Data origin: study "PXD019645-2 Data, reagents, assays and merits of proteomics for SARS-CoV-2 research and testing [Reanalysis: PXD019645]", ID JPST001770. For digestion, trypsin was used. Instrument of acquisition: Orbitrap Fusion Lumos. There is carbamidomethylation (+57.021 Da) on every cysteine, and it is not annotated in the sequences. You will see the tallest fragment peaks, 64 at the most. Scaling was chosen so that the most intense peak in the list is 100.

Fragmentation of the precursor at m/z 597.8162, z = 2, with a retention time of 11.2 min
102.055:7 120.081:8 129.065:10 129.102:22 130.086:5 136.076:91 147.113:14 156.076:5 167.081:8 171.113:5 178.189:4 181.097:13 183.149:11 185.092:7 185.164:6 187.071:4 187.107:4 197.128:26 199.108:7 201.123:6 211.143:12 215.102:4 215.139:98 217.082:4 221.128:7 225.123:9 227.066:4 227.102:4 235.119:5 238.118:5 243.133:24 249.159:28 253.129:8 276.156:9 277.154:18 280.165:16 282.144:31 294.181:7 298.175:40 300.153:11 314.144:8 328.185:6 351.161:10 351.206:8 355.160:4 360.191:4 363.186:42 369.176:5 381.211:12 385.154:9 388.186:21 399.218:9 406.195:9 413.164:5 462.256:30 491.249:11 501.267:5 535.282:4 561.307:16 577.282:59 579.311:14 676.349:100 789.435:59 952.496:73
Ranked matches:
1. EIYLVDVSEK, probability 0.99
Mods: none; Elemental formula: C54H87N11O19; Precursor neutral mass: 1193.618 Da
Ions assigned:
a1: 102.055
y1-18: 129.102
y1-17: 130.086
imm. Y: 136.076
y1: 147.113
internal VS: 187.107
internal VD: 215.102
a2: 215.139
internal SE: 217.082
b2-18: 225.123
b2: 243.133
internal IY-28: 249.159
y2: 276.156
internal IY: 277.154
internal LVD: 328.185
y3: 363.186
b3-18: 388.186
b3: 406.195
y4: 462.256
internal YLVD: 491.249
b4-18: 501.267
y5: 577.282
y6: 676.349
y7: 789.435
y8: 952.496